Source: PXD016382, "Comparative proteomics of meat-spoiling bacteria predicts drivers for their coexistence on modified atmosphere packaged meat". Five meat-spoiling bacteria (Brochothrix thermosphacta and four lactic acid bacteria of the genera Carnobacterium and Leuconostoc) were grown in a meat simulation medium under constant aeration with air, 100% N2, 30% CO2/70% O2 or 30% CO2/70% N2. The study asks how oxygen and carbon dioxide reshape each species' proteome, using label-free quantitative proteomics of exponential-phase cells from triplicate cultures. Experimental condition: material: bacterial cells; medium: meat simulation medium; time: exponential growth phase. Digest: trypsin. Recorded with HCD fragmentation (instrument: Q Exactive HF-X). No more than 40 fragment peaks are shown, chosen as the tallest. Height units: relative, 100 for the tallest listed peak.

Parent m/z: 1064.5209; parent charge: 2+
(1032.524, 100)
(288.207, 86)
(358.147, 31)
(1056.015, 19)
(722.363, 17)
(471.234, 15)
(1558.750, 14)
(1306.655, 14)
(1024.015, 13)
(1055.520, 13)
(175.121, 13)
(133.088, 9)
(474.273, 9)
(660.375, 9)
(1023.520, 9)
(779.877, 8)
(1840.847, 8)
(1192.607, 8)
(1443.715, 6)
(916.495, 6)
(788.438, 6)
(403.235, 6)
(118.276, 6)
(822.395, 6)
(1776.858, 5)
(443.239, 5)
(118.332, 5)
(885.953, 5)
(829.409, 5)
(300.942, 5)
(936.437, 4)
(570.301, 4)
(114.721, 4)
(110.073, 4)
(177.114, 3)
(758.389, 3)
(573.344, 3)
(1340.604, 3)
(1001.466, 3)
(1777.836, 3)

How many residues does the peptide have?
18 amino acid residues.

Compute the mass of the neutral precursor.
The value is 2127.027 Da, the product of (m/z − 1.00728) and 2.

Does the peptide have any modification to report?
Yes. Reportable: cyclisation to pyroglutamate on the N-terminus and oxidation on M3.

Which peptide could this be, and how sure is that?
[Gln->pyro-Glu]-QVM[Oxidation]LVDHNEFQQSVADIR
Certainty: 0.99

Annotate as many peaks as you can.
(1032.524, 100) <parent-CH4SO++>
(288.207, 86) <y2>
(358.147, 31) <b3>
(1056.015, 19) <parent-NH3++>
(722.363, 17) <y12++>
(471.234, 15) <b4>
(1558.750, 14) <y13>
(1306.655, 14) <y11>
(1024.015, 13) <unknown>
(1055.520, 13) <parent-H2O++>
(175.121, 13) <y1>
(133.088, 9) <unknown>
(474.273, 9) <y4>
(660.375, 9) <y6>
(1023.520, 9) <unknown>
(779.877, 8) <y13++>
(1840.847, 8) <b16>
(1192.607, 8) <y10>
(1443.715, 6) <y12>
(916.495, 6) <y8>
(788.438, 6) <y7>
(403.235, 6) <y3>
(118.276, 6) <unknown>
(822.395, 6) <b7>
(1776.858, 5) <unknown>
(443.239, 5) <a4>
(118.332, 5) <unknown>
(885.953, 5) <y15++>
(829.409, 5) <y14++>
(300.942, 5) <unknown>
(936.437, 4) <b8>
(570.301, 4) <b5>
(114.721, 4) <unknown>
(110.073, 4) <imm H>
(177.114, 3) <unknown>
(758.389, 3) <b7-CH4SO>
(573.344, 3) <y5>
(1340.604, 3) <b11>
(1001.466, 3) <unknown>
(1777.836, 3) <unknown>

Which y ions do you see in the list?
y1, y2, y3, y4, y5, y6, y7, y8, y10, y11, y12, y13, y14 and y15.

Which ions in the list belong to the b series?
b3, b4, b5, b7, b8, b11 and b16.

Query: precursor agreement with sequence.
The computed m/z is 1064.5100; the error is therefore +10.2 ppm.